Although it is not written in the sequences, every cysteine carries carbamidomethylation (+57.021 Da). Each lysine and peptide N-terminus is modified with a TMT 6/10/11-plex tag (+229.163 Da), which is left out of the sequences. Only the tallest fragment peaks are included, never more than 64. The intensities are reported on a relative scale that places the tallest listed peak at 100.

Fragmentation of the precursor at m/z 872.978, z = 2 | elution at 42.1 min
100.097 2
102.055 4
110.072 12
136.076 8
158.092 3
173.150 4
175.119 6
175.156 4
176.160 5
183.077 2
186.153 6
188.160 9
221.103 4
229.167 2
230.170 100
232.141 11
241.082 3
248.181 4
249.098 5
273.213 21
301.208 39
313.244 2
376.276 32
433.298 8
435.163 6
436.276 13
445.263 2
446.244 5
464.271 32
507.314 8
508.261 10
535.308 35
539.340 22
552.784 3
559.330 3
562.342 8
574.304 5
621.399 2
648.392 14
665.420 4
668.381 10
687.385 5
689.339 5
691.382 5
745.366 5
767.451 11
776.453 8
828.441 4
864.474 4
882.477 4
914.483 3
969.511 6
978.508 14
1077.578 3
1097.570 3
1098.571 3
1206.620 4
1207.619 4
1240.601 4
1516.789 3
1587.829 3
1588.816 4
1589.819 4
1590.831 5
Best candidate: AYALQSDVEYK, 0.99
Intensity explained: 68% | Cleavages seen: 10 of 10 | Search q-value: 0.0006 | Protein's organism: Mus musculus | Order not shown by the fragments: none
Labelled peaks:
102.055	immonium E
136.076	immonium Y
230.170	intact tag
273.213	a1+
301.208	b1+
376.276	y1+
436.276	a2+
464.271	b2+
507.314	a3+
535.308	b3+
539.340	y2+
648.392	b4+
668.381	y3+
767.451	y4+
776.453	b5+
864.474	parent-NH3++
882.477	y5+
969.511	y6+
978.508	b7+
1077.578	b8+
1097.570	y7+
1098.571	y7+ isotope
1206.620	b9+
1207.619	b9+ isotope

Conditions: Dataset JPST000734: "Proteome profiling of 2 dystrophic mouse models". The material is from Mus musculus. Sample details: strain: C57BL/6 background; material: tibialis anterior muscle; health: mixed: healthy and Duchenne muscular dystrophy models; multiplexed genotypes: wild type, mdx, mdx52 (3 mice each); fraction: IEF fraction 24. Proteolysis was carried out with trypsin. The spectra come from Q Exactive, and fragmentation was by HCD.